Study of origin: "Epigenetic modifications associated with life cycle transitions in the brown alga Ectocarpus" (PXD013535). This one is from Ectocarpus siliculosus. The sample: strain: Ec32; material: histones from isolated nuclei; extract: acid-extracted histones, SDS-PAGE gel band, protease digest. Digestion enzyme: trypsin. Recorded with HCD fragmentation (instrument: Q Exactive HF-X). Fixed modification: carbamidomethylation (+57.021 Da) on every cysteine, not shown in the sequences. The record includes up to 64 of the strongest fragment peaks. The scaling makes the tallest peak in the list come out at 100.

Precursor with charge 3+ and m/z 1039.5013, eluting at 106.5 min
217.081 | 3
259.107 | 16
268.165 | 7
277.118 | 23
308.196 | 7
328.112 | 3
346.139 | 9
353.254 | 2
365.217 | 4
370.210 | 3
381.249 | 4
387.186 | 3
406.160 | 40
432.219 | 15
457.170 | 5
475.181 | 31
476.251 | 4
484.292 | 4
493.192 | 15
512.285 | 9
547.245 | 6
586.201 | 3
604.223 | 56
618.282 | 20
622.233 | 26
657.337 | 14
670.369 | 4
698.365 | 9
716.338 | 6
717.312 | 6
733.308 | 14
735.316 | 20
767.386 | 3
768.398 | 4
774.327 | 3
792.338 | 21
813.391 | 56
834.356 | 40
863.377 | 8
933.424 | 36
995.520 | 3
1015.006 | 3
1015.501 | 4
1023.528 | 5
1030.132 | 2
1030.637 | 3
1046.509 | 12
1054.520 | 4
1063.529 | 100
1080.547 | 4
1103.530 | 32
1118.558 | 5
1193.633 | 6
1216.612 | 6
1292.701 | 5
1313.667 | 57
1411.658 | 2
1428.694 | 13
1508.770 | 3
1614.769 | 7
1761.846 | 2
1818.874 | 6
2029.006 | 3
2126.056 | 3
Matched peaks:
- y_3, 432.219
- y_4, 547.245
- y_5, 618.282
- y_6, 733.308
- y_7, 834.356
- y_8, 933.424
- y_9, 1046.509
- y_10, 1103.530
- y_11, 1216.612
- y_12, 1313.667
- y_12++, 657.337
- y_13, 1428.694
- y_14, 1614.769
- y_15, 1761.846
- y_16, 1818.874
- y_18, 2029.006
- y_18++, 1015.006
- y_19, 2126.056
- y_19++, 1063.529
- b_2, 277.118
- b_3, 406.160
- b_4, 493.192
- b_5, 622.233
- b_6, 735.316
- b_7, 792.338
- b_8, 863.377
- y_13-NH3, 1411.658
- y_19-H2O++, 1054.520
- y_20-H2O++, 1118.558
- b_2-H2O, 259.107
- b_4-H2O, 475.181
- b_5-H2O, 604.223
- b_6-H2O, 717.312
- b_7-H2O, 774.327
- internal ES, 217.081
- internal PIG, 268.165
- internal PPI, 308.196
- internal PPIG, 365.217
- internal IGAQ, 370.210
- internal PLGL, 381.249
- internal SEIG, 387.186
- internal PPIGF, 512.285
- internal PPIGFW, 698.365
- internal PIGFWD, 716.338
- y_18++ 13C, 1015.501
Suggested sequence: [+42.0106]-SFESEIGAQPPIGFWDPLGLVTDADQER - very strong
Mods: acetylation on the N-terminus
Molecular formula: C140H206N34O47
Precursor mass error: +1.5 ppm
Intensity explained: 85%
Cleavages seen: 23 of 27
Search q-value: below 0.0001
Source protein: Light harvesting complex protein (LHCP6, D7FNP8)
Position in protein: 2-29
Observed mass: 3115.482 Da